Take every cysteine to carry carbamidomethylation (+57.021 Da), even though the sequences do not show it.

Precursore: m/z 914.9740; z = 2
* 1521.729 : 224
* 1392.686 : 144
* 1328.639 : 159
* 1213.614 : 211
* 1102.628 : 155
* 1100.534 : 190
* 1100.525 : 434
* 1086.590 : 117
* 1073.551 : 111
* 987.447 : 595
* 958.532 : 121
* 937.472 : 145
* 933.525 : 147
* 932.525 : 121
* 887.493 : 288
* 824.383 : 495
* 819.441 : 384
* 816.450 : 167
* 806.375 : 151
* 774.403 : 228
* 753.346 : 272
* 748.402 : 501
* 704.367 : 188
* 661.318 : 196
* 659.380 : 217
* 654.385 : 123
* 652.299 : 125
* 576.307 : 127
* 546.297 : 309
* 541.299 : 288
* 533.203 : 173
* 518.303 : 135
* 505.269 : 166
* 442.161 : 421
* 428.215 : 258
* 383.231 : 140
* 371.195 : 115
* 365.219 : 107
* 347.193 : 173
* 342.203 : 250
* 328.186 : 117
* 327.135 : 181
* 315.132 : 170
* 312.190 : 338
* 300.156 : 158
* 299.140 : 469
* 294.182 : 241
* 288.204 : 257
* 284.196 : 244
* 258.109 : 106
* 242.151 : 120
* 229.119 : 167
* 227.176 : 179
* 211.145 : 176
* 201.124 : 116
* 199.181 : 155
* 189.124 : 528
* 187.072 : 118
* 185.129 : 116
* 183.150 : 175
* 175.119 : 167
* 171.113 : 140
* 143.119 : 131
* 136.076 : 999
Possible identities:
1. YYDPLTAYLLDAAGLLG 0.99
Modified residues: none
Mass error: +2.2 ppm
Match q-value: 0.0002
Protein's organism: Streptomyces rimosus
Peak annotations: Imm-Y at 136.076, b8 at 987.447, y2 at 189.124, b7 at 824.383, a2 at 299.140, b3 at 442.161, internal PLT at 312.190, internal PLTAY at 546.297, b6 at 753.346, internal LLD at 342.203, y3-18 at 284.196, internal PLT-18 at 294.182, internal PLTAYL at 659.380, b10 at 1213.614, b9 at 1100.534, b2 at 327.135, internal DAAG at 315.132, internal YLLD at 505.269, b11 at 1328.639, internal LDA at 300.156, b7-18 at 806.375, internal PLTA at 383.231, y2-18 at 171.113, b5 at 652.299, internal AGL at 242.151, internal LDAA at 371.195, internal DAA at 258.109

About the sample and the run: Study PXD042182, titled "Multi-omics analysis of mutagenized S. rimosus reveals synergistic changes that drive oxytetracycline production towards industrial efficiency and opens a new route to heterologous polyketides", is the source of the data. This sample is of Streptomyces rimosus subsp. rimosus origin. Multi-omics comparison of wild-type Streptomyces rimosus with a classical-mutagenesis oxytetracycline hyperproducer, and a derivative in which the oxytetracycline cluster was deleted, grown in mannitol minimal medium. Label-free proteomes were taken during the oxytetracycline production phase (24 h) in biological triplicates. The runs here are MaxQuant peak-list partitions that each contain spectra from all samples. Sample conditions: material: cells. Digestion protease: trypsin. Spectrometer: Q Exactive HF. The software merged each recognised isotope cluster into one peak at charge 1.